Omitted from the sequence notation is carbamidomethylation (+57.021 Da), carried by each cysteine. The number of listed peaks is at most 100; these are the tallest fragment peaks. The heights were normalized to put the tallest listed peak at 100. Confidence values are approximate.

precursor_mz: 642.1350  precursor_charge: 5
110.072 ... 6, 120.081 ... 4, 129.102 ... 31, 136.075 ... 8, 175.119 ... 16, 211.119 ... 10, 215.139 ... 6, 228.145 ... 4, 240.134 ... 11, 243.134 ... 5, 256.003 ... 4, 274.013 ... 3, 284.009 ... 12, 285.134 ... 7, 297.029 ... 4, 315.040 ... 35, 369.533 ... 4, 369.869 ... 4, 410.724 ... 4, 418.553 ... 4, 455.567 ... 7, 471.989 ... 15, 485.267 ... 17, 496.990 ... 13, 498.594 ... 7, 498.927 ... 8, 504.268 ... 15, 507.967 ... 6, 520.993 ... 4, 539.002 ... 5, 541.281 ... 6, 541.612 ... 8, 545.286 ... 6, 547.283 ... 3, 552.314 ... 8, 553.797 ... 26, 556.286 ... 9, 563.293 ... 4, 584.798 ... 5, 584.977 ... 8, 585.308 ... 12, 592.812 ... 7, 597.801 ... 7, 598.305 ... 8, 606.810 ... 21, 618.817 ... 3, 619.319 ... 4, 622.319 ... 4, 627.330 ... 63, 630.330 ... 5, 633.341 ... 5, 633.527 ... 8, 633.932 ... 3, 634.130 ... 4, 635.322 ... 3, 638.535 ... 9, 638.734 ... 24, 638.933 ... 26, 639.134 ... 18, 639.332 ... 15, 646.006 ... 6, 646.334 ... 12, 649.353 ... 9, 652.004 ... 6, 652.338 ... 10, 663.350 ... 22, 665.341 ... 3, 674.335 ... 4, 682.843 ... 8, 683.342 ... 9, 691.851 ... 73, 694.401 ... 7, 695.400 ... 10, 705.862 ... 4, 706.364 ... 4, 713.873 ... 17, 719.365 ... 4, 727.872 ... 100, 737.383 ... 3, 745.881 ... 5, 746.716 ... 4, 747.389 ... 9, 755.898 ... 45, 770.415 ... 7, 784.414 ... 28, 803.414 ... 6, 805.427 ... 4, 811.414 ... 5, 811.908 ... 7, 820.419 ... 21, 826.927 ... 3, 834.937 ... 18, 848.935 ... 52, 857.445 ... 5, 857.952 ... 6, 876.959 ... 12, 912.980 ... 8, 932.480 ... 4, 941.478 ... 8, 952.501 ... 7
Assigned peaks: y1 +R 175.119; y4 +YLT 552.314; y7++ +FNR 485.267; y8++ +H 553.797; y8+++ 369.533; y9++ +F 627.330; y9+++ 418.553; y10++ +E 691.851; y11++ +K 755.898; y11+++ 504.268; y12++ +E 820.419; y12+++ 547.283; y13++ +L 876.959; y13+++ 584.977; y14++ +E 941.478; b2 +AR 228.145; b5 +TAY 563.293; b7++ +TR 410.724; b9++ +YQ 556.286; b10++ +T 606.810; b11++ +L 663.350; b12++ +E 727.872; b13++ +L 784.414; b14++ +E 848.935; b15++ +K 912.980; b16+++ +E 652.004; b18+++ +FH 746.716; y6-NH3 805.427; y7-NH3 952.501; y9-NH3++ 618.817; y10-H2O++ 682.843; y10-NH3++ 683.342; y11-NH3++ 747.389; y12-H2O++ 811.414; y12-NH3++ 811.908; y14-H2O++ 932.480; b2-NH3 211.119; b5-H2O 545.286; b6-H2O 646.334; b7-NH3 803.414; b10-H2O++ 597.801; b12-NH3++ 719.365; precursor-H2O^5 638.535; precursor-NH3^5 638.734; TL internal 215.139; LE internal 243.134; FH internal 285.134; imm(H) 110.072; imm(F) 120.081; imm(Y) 136.075; y8+++ isotope 369.869; y13+++ isotope 585.308; b10-H2O++ isotope 598.305; y9-NH3++ isotope 619.319; precursor-NH3^5 isotope 638.933; precursor-NH3^5 2nd isotope 639.134; precursor-NH3^5 3rd isotope 639.332; b16+++ isotope 652.338
Interpretation: ARTAYTRYQTLELEKEFHFNRYLTR
Posterior probability: 0.99
Theoretical neutral mass: 3205.6421 Da; Error: -1.1 ppm; Bond coverage: 15 of 24; Stretches of unproven order: A1-R2, T3-Y5, T6-R7, Y8-Q9, F19-R21, Y22-T24

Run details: The sample derives from Homo sapiens. The digesting enzyme was trypsin. Fragmentation mode: HCD.